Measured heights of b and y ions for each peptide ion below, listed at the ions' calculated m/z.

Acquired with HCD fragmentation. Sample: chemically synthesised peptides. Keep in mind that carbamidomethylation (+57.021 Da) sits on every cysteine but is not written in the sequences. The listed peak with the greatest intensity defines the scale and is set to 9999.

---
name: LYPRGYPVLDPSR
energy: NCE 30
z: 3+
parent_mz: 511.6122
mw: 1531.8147
mass: [175.119,180.106,277.155,359.204,375.700,392.222,424.227,474.231,587.315,628.841,686.383,710.373,750.393,783.436,946.499,1003.521]
rel_int: [700,400,800,9999,300,600,900,1800,3798,9501,800,900,2300,800,1500,200]
ann: ["y1","y3^2+","b2","y3","b6^2+","y7^2+","b7^2+","y4","y5","y11^2+","y6","y12^2+","b6","y7","y8","y9"]

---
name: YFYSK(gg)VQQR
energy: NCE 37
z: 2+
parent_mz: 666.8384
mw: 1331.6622
mass: [175.119,303.178,311.139,386.725,430.241,431.236,474.202,511.773,530.305,772.442,859.474,1022.538,1169.606]
rel_int: [1899,1400,3000,200,400,2800,200,200,4599,2700,9301,9999,1300]
ann: ["y1","y2","b2","y5^2+","y6^2+","y3","b3","y7^2+","y4","y5","y6","y7","y8"]

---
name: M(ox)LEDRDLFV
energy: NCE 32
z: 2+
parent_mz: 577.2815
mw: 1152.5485
mass: [118.086,261.127,265.155,388.666,445.208,649.367,764.394,776.324,889.408,893.436,1006.520,1036.477]
rel_int: [3999,1899,3999,1899,1200,1300,2800,5698,9999,9701,1300,2600]
ann: ["y1","b2","y2","b6^2+","b7^2+","y5","y6","b6","b7","y7","y8","b8"]

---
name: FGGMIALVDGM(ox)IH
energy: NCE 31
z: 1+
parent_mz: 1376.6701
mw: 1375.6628
mass: [156.077,269.161,393.159,473.218,506.243,577.280,588.245,687.313,690.364,789.433,800.397,871.434,904.460,961.481]
rel_int: [8700,4899,2500,9999,3798,7099,7797,4299,7402,3899,3401,2099,2099,2600]
ann: ["y1","y2","b4","y4","b5","b6","y5","y6","b7","b8","y7","y8","b9","b10"]

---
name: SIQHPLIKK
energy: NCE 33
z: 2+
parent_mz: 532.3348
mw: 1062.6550
mass: [147.113,201.123,275.208,329.182,368.247,388.292,432.277,466.241,488.819,501.376,563.294,598.429,676.378,735.488,789.462,863.546,917.557]
rel_int: [6191,2976,3452,1548,476,1190,952,3691,833,1071,714,9999,3095,4880,3215,2856,833]
ann: ["y1","b2","y2","b3","y6^2+","y3","y7^2+","b4","y8^2+","y4","b5","y5","b6","y6","b7","y7","b8"]

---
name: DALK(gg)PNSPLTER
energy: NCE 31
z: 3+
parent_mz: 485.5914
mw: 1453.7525
mass: [175.119,187.071,259.650,300.155,304.162,308.177,351.693,405.209,457.241,518.293,542.293,576.306,578.309,615.346,634.852,670.370,702.378,753.389,816.421,840.421,913.474]
rel_int: [1300,3899,100,1200,600,5497,500,4699,2500,4499,1600,700,3999,9999,400,300,2400,200,1500,500,6298]
ann: ["y1","b2","y4^2+","b3","y2","y5^2+","y6^2+","y3","y8^2+","y4","b4","b10^2+","y9^2+","y5","y10^2+","y11^2+","y6","b6","y7","b7","y8"]